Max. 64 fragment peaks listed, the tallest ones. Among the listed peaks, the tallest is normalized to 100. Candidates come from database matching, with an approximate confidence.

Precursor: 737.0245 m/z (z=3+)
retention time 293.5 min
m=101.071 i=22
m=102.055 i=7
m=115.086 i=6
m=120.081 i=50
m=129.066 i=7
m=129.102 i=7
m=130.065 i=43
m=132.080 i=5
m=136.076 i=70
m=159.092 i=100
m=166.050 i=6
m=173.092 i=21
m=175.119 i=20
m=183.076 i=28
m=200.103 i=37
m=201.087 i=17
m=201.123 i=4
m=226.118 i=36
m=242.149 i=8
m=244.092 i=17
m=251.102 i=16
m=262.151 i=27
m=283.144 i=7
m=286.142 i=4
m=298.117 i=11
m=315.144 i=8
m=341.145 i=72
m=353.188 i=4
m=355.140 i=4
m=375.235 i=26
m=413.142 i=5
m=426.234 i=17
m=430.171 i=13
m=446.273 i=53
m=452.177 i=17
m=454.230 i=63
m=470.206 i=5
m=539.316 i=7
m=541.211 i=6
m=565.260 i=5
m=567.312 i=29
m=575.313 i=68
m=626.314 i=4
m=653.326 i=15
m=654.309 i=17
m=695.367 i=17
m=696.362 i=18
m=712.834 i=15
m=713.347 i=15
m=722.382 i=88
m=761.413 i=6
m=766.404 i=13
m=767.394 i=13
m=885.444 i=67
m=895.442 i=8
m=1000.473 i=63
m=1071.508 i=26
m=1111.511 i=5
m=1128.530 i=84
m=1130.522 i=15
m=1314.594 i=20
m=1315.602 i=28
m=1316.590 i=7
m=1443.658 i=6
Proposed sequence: AQPQ(+0.98)DLIQWGADYFEALSR - 50%; else AQPQDLIQ(+0.98)WGADYFEALSR - 40%; else AQ(+0.98)PQDLIQWGADYFEALSR - 5%
The fragments leave the site open.
From protein: Ropporin-1B (ROPN1B, Q9BZX4)
Location: 28-46
Taxon: Homo sapiens
Measured neutral mass: 2208.052 Da
Labelled peaks, taking the likeliest candidate: 101.071 is Imm-Q, 102.055 is Imm-E, 120.081 is Imm-F, 129.066 is GA internal, 136.076 is Imm-Y, 159.092 is Imm-W, 173.092 is EA-CO internal, 175.119 is y1+, 183.076 is b2-NH3+, 200.103 is b2+, 201.087 is EA internal, 201.123 is LS internal, 226.118 is QP internal, 242.149 is IQ internal, 244.092 is GAD internal, 262.151 is y2+, 315.144 is QW internal, 375.235 is y3+, 430.171 is WGAD internal, 446.273 is y4+, 575.313 is y5+, 626.314 is a6+, 654.309 is b6+, 712.834 is y12-H2O++, 713.347 is y18+++, 722.382 is y6+, 767.394 is b7+, 885.444 is y7+, 1000.473 is y8+, 1071.508 is y9+, 1111.511 is y10-NH3+, 1128.530 is y10+

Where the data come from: Material from Homo sapiens was analysed. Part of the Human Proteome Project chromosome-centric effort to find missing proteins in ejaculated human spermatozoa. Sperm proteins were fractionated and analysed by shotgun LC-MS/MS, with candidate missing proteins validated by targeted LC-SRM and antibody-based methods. Sample conditions: material: ejaculated spermatozoa. Protein digestion was performed with trypsin. The fragmentation method was HCD.